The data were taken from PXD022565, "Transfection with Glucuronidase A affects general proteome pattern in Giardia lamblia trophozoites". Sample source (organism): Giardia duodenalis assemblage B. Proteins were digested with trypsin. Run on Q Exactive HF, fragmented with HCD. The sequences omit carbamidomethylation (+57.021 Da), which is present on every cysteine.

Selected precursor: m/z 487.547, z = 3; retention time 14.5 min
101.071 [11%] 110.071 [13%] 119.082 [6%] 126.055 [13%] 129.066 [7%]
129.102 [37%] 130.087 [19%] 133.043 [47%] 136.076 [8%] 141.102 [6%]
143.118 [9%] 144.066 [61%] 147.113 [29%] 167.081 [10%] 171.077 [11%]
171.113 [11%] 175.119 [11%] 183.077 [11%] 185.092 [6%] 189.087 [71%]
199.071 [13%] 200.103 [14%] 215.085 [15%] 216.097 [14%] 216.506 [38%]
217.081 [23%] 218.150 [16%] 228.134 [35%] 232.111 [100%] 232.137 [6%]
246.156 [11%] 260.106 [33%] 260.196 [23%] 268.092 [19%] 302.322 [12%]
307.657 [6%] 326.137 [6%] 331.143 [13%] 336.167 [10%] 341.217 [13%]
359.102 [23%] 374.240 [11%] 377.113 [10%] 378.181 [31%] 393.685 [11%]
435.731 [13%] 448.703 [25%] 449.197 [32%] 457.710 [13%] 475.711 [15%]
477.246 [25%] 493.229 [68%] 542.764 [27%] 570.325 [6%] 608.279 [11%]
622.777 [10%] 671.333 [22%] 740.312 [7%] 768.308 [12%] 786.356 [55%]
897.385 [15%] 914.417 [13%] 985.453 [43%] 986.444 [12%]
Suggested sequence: DTCVAQDGHVCAK 99%
Elemental formula: C57H93N19O22S2
Share of listed intensity explained: 68%
Backbone bonds with an ion: 11 of 12
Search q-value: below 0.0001
Neutral mass: 1459.619 Da
Assigned peaks: 147.113 (y_1+); 218.150 (y_2+); 378.181 (y_3+); 477.246 (y_4+); 307.657 (y_5++); 671.333 (y_6+); 336.167 (y_6++); 786.356 (y_7+); 393.685 (y_7++); 914.417 (y_8+); 457.710 (y_8++); 985.453 (y_9+); 493.229 (y_9++); 542.764 (y_10++); 622.777 (y_11++); 217.081 (b_2+); 377.113 (b_3+); 129.102 (y_1-H2O+); 130.087 (y_1-NH3+); 897.385 (y_8-NH3+); 448.703 (y_8-H2O++); 449.197 (y_8-NH3++); 199.071 (b_2-H2O+); 359.102 (b_3-H2O+); 189.087 (a_2+); 143.118 (VA-CO internal); 171.113 (VA internal); 200.103 (AQ internal); 232.111 (CV-CO internal); 260.106 (CV internal); 331.143 (CVA internal); 101.071 (immonium Q); 110.071 (immonium H); 133.043 (immonium C(cam))